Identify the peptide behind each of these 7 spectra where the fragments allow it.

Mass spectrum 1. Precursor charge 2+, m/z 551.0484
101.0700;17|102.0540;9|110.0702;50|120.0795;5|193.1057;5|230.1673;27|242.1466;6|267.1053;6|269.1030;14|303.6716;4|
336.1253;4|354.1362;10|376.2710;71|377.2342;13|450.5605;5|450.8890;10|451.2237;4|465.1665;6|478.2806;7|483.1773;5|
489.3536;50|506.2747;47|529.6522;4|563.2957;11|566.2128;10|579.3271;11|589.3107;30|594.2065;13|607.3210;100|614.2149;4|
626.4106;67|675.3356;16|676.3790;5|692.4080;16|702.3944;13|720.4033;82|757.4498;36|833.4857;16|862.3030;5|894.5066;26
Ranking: no peptide assigned

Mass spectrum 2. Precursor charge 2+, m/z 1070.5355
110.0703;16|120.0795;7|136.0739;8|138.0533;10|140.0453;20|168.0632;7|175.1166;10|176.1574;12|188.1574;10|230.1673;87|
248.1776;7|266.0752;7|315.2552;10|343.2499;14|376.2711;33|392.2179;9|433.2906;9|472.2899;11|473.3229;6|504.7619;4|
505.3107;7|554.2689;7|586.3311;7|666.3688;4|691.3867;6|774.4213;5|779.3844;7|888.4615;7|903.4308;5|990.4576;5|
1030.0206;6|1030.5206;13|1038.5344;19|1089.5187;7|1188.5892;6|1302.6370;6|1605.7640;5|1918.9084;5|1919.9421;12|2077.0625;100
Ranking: no peptide assigned

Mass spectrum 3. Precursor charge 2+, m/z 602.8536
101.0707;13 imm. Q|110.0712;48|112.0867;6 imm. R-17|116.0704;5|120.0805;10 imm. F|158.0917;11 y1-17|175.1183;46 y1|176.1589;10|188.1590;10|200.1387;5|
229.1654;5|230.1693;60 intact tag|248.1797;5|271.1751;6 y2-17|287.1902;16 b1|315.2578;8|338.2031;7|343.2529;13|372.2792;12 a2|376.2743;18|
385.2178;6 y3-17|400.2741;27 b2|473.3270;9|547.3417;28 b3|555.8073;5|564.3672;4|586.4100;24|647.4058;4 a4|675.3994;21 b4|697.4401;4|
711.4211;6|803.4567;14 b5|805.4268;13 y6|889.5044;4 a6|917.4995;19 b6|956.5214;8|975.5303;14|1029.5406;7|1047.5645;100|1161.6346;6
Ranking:
* [+229.1629]-GIFQQNLR, 0.95
Modified residues: a TMT 6/10/11-plex tag on the N-terminus | Theoretical neutral mass: 1203.6927 Da

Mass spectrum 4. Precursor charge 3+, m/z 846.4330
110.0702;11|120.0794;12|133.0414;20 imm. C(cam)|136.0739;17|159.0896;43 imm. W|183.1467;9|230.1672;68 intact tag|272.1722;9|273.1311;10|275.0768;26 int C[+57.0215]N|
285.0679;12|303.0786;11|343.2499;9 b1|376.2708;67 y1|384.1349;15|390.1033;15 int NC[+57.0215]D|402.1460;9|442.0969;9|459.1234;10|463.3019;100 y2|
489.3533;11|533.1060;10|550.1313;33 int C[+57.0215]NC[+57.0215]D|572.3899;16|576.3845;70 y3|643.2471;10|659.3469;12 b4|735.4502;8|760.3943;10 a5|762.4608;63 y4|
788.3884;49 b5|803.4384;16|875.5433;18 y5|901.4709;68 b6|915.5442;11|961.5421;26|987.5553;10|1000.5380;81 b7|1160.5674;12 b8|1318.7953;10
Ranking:
* [+229.1629]-LDSNELVC[+57.0215]NC[+57.0215]DLLWLSK[+229.1629], 0.90
Modified residues: a TMT 6/10/11-plex tag on the N-terminus, carbamidomethylation on C8, carbamidomethylation on C10 and a TMT 6/10/11-plex tag on K17 | Theoretical neutral mass: 2536.3071 Da

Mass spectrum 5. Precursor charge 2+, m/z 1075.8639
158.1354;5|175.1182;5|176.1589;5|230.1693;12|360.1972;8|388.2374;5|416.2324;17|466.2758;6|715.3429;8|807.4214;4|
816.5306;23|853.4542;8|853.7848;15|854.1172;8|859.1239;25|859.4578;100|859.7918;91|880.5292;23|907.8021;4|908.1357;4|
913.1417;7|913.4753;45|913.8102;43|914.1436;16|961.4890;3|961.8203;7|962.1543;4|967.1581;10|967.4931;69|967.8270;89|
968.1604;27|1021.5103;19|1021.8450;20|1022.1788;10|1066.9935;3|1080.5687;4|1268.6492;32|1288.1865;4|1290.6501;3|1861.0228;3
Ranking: no confident match

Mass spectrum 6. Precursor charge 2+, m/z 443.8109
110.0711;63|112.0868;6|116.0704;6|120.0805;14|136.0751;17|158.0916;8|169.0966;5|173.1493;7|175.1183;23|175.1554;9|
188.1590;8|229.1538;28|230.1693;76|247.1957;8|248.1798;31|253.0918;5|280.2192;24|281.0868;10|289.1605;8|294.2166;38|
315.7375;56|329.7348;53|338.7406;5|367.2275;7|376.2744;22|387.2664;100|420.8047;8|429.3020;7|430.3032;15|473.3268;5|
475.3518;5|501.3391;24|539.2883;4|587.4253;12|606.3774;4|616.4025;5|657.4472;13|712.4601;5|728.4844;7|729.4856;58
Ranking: not identified

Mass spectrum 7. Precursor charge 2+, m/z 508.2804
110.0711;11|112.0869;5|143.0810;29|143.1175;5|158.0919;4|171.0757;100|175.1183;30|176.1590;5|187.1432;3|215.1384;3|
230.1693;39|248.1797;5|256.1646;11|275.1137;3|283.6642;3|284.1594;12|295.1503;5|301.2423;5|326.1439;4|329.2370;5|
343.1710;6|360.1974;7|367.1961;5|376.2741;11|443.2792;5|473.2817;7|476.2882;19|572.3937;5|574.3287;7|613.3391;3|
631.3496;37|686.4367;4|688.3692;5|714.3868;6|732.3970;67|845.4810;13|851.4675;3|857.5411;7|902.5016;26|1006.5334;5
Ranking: unassigned

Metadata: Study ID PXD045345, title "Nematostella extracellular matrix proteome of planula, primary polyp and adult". Sample organism: Nematostella vectensis. Protein cleavage by trypsin. Instrument of acquisition: Q Exactive.